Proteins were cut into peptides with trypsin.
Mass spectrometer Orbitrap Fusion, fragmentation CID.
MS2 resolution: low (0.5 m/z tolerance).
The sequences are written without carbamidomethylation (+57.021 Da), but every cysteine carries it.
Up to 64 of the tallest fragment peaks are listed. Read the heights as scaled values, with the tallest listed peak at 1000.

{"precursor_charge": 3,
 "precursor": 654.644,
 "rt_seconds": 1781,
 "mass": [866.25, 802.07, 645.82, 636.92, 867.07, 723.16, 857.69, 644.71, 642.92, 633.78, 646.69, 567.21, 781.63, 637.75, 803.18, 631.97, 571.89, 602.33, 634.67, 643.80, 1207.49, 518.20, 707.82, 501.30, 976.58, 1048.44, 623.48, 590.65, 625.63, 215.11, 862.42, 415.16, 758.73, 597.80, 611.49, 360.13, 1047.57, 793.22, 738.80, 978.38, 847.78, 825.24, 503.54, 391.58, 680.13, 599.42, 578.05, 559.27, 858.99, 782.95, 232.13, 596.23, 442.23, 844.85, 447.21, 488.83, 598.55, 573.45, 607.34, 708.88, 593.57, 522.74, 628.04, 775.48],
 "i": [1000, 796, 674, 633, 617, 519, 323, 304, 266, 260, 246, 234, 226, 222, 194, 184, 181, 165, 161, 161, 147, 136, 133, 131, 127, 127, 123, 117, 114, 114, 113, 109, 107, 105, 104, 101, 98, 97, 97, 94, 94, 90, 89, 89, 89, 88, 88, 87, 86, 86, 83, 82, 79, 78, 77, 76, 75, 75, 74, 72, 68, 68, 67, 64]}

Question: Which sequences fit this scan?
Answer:
1. ACQSAGIEFDGREAHSAR | 0.99

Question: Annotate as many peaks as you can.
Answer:
232.13  b2
360.13  b3
442.23  y8++
447.21  b4
518.20  b5
573.45  y10++
723.16  y13++
758.73  y14++
802.07  y15++
858.99  b16++
866.25  y16++